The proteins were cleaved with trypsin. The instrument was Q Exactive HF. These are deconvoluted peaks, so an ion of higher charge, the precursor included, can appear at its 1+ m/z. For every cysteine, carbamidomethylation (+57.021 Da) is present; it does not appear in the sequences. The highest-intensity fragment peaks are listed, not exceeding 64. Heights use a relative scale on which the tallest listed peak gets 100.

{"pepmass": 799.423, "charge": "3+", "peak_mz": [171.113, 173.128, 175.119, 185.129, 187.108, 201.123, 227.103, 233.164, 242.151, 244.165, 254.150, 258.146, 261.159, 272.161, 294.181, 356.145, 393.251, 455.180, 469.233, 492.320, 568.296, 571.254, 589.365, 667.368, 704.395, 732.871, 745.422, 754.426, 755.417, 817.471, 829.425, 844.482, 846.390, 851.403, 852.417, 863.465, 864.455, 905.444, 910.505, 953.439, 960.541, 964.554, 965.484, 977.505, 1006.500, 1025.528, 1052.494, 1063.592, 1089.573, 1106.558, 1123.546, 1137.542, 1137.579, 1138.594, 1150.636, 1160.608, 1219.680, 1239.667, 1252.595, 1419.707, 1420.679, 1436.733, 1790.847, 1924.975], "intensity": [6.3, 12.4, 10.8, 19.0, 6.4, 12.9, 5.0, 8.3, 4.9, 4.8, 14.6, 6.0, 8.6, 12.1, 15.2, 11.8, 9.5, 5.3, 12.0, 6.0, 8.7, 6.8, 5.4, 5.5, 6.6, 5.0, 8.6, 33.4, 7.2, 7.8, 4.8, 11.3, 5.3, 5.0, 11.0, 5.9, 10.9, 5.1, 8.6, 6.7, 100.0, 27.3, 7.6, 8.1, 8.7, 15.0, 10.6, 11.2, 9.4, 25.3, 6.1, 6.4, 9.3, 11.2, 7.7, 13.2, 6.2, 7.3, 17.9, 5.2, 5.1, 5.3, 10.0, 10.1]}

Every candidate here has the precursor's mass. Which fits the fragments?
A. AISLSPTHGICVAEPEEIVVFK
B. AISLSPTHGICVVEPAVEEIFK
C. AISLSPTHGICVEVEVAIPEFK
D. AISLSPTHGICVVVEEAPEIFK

Chosen: A (AISLSPTHGICVAEPEEIVVFK). b and y ions matched: 15 for A, 11 for B, 12 for C and 11 for D.

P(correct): 99%
Assigned peaks: 960.541 = y8, 1106.558 = y20^2, 185.129 = b2, 294.181 = y2, 254.150 = b3-H2O, 1160.608 = y10, 272.161 = b3, 469.233 = int(PEEI), 356.145 = int(EPE), 864.455 = b9, 1924.975 = y17, 393.251 = y3, 1089.573 = y9, 1137.579 = b11, 568.296 = int(PEEIV), 1006.500 = y18^2, 492.320 = y4, 667.368 = int(PEEIVV), 1436.733 = b14, 1419.707 = y12, 244.165 = a3